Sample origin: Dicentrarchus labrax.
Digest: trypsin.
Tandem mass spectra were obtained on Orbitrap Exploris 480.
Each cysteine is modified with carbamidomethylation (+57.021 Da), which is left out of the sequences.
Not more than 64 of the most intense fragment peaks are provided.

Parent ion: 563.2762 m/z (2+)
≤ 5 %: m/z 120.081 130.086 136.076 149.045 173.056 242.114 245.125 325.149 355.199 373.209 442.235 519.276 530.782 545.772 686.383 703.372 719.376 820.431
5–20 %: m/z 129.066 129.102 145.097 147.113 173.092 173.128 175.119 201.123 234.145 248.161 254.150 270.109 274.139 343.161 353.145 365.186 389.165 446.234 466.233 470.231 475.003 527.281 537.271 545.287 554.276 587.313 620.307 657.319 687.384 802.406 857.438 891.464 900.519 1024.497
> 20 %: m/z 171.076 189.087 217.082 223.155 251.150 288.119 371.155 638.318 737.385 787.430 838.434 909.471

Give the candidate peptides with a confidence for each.
TDATVTATMSK (prob. 99%)

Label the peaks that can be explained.
129.10 [y1-H2O], 130.09 [y1-NH3], 145.10 [int AT-CO], 147.11 [y1], 173.09 [int AT], 173.13 [int TV-CO], 189.09 [a2], 201.12 [int TV], 217.08 [b2], 234.15 [y2], 270.11 [b3-H2O], 274.14 [int TAT], 288.12 [b3], 365.19 [y3], 371.16 [b4-H2O], 373.21 [int ATVT], 389.17 [b4], 446.23 [y9-H2O^2+], 466.23 [y4], 537.27 [y5], 554.28 [parent-H2O^2+], 620.31 [y6-H2O], 638.32 [y6], 719.38 [y7-H2O], 737.39 [y7], 820.43 [y8-H2O], 838.43 [y8], 891.46 [y9-H2O], 909.47 [y9], 1024.50 [y10]

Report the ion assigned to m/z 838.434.
m/z 838.434, ion y8, the last 8 residues (TVTATMSK), charge 1+.

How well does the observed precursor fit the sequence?
Theory gives m/z 563.2764; the error is then -0.4 ppm.